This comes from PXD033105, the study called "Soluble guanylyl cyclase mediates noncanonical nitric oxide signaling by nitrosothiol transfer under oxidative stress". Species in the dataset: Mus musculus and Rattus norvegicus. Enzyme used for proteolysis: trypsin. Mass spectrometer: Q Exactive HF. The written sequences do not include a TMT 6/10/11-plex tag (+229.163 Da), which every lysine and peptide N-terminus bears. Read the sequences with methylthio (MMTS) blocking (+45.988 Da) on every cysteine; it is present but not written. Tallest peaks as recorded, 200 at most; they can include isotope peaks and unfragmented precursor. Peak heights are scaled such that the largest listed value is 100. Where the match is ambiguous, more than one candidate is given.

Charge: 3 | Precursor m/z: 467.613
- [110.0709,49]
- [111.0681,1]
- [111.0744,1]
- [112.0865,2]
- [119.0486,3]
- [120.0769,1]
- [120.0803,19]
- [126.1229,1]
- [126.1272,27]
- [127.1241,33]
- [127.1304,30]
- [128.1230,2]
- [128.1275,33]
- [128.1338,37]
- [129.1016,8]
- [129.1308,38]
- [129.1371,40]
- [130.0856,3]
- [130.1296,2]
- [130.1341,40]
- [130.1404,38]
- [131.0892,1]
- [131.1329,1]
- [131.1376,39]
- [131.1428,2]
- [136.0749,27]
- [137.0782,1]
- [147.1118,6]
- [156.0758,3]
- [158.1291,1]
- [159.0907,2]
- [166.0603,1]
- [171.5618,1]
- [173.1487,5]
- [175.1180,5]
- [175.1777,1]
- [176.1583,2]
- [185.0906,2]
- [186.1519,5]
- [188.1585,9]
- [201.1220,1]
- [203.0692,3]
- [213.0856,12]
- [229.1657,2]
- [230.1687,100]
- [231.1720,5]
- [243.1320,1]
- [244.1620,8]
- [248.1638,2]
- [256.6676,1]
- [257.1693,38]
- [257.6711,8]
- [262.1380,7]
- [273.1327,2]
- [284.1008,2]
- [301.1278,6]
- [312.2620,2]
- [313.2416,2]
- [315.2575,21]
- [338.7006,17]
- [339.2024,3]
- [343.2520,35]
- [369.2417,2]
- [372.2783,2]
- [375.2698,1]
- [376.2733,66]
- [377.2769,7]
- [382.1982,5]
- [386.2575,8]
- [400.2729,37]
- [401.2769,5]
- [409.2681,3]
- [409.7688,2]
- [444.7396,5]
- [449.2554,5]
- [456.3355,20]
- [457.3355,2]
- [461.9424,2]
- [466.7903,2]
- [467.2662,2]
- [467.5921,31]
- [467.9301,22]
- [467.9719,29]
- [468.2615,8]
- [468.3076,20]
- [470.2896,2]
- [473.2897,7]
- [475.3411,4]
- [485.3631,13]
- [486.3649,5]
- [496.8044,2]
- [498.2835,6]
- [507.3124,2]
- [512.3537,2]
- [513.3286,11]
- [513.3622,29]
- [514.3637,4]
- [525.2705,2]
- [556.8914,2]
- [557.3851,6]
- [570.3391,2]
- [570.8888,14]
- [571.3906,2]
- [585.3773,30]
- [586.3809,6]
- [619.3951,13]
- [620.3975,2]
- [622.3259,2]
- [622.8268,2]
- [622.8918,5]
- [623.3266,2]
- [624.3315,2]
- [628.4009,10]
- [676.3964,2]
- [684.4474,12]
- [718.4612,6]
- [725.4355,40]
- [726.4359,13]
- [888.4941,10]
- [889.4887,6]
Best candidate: LGLPDYHK
Confidence: 0.99
Chemical formula: C60[13C]8H107N13[15N]2O16 | Theoretical neutral mass: 1399.8229 Da | Share of listed intensity explained: 66% | Bond coverage: 6 of 7 | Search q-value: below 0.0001 | Neutral mass: 1399.817 Da
Fragment annotation:
110.0709 imm. H
111.0744 imm. H M+1
126.1229 reporter
126.1272 reporter
127.1241 reporter
127.1304 reporter
128.1230 reporter
128.1275 reporter
128.1338 reporter
129.1308 reporter
129.1371 reporter
130.1296 reporter
130.1341 reporter
130.1404 reporter
131.1329 reporter
131.1376 reporter
131.1428 reporter
136.0749 imm. Y
137.0782 imm. Y M+1
185.0906 int(PD-CO)
213.0856 int(PD)
230.1687 whole tag
231.1720 whole tag M+1
257.1693 y2++
257.6711 y2++ M+1
273.1327 int(YH-CO)
301.1278 int(YH)
315.2575 a1
338.7006 y3++
339.2024 y3++ M+1
343.2520 b1
372.2783 a2
376.2733 y1
377.2769 y1 M+1
400.2729 b2
401.2769 b2 M+1
444.7396 y5++
485.3631 a3
486.3649 a3 M+1
513.3286 y2
676.3964 y3
725.4355 b5
726.4359 b5 M+1
888.4941 b6